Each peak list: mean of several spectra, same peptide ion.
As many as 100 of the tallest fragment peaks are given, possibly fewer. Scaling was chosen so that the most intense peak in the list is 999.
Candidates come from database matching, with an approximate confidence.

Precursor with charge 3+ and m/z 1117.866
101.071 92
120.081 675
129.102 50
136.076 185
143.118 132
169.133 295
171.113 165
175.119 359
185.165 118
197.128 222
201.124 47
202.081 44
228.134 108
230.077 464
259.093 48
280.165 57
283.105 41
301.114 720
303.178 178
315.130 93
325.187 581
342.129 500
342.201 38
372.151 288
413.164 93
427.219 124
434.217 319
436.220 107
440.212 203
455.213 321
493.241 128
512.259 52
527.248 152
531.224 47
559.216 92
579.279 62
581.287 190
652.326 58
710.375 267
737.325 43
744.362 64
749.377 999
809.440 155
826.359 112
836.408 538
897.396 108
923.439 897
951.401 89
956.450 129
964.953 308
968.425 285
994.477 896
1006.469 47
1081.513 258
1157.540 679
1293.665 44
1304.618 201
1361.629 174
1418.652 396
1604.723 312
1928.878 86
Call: NDAAPEDIAAIVIEPVQ(+0.98)GEGGFYASSPAFMQR, confident, 99%
PTMs: deamidation on Q17
Elemental formula: C148H223N37O50S
From protein: 4-aminobutyrate aminotransferase GabT (gabT, P22256)
Taxon: Escherichia coli
Interpreted peaks:
y6	749.377
y8	923.439
y9	994.477
b3	301.114
y10	1157.540
immonium F	120.081
y7	836.408
PED internal	342.129
b2	230.077
y13	1418.652
y1	175.119
PEDI internal	455.213
y3	434.217
y15	1604.723
PV-CO internal	169.133
b4	372.151
b10	968.425
b11	1081.513
PV internal	197.128
y11	1304.618
y4	581.287
immonium Y	136.076
y2	303.178
y12	1361.629
b8	826.359
b9	897.396
APED internal	413.164
immonium Q	101.071
b10-NH3	951.401
y10²⁺	579.279
y5	652.326
a2	202.081
b13	1293.665
b3-H2O	283.105
VIE internal	342.201

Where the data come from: The specimen is from Escherichia coli. Fragmentation: HCD.